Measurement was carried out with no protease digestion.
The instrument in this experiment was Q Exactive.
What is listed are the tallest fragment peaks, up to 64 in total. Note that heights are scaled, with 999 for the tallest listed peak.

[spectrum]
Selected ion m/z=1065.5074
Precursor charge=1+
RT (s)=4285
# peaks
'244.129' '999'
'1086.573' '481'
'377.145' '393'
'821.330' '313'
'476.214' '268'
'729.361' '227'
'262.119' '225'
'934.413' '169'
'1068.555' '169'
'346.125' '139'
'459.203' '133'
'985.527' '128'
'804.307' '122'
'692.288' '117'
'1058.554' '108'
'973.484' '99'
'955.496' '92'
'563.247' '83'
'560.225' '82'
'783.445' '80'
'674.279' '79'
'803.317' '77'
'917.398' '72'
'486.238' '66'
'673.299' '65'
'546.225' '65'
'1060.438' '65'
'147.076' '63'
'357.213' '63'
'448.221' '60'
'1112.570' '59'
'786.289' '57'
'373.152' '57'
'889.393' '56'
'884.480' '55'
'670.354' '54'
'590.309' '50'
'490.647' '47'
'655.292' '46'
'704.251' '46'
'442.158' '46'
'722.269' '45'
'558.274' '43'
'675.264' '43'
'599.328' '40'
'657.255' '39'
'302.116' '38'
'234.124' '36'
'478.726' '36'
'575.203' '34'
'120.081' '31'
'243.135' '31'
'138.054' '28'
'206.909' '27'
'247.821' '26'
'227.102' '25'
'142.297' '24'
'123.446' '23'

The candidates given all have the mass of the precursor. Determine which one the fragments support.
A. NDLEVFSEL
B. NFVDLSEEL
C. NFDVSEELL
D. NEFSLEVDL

C, i.e. NFDVSEELL. b and y ions matched to peaks: 1 for A, 4 for B, 8 for C and 1 for D.

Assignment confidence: firm
Fragment annotation: 590.31 y5; 262.12 b2 +NF; 377.15 b3 +D; 476.21 b4 +V; 563.25 b5 +S; 692.29 b6 +E; 821.33 b7 +E; 934.41 b8 +L; 546.23 b5-NH3; 674.28 b6-H2O; 675.26 b6-NH3; 803.32 b7-H2O; 804.31 b7-NH3; 917.40 b8-NH3; 234.12 a2; 448.22 a4; 346.13 SEE internal; 120.08 immonium F